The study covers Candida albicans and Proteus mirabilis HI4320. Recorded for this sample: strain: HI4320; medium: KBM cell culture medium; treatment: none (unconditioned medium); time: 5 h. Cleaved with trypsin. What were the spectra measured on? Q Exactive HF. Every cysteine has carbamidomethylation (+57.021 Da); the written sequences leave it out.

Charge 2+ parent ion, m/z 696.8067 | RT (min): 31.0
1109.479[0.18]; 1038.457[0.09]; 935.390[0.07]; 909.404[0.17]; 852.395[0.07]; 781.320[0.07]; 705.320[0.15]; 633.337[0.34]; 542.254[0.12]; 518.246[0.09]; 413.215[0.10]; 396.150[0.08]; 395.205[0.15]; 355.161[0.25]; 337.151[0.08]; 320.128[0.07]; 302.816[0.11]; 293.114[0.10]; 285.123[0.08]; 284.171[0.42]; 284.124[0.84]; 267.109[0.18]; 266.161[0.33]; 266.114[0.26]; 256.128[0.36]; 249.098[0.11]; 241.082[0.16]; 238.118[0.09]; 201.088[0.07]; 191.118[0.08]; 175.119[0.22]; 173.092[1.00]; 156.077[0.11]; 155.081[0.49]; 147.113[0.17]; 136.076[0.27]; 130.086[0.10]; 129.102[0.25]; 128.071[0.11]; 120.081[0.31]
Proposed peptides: {"[Delta:H(2)C(2)]-EQAEGFYEEHK": "good, 85%", "something unlisted": "speculative, 15%"}
Mods: an acetaldehyde adduct on the N-terminus
Precursor error: -0.4 ppm
Protein: Nucleoside diphosphate kinase (ndk, B4EZT7)
Protein's organism: Proteus mirabilis
Observed mass: 1391.599 Da
Residues whose order the peaks leave open: E1-Q2
Peaks accounted for:
y1: 147.113
y2: 284.171
y3: 413.215
y4: 542.254
y5: 705.320
y6: 852.395
y7: 909.404
y8: 1038.457
y9: 1109.479
b2: 284.124
b3: 355.161
y1-H2O: 129.102
y1-NH3: 130.086
y2-H2O: 266.161
y3-H2O: 395.205
b2-H2O: 266.114
b3-H2O: 337.151
a1: 128.071
a2: 256.128
internal AE-CO: 173.092
internal AE: 201.088
internal EH-H2O: 249.098
internal EH: 267.109
internal YE: 293.114
internal EEH: 396.150
immonium F: 120.081
immonium Y: 136.076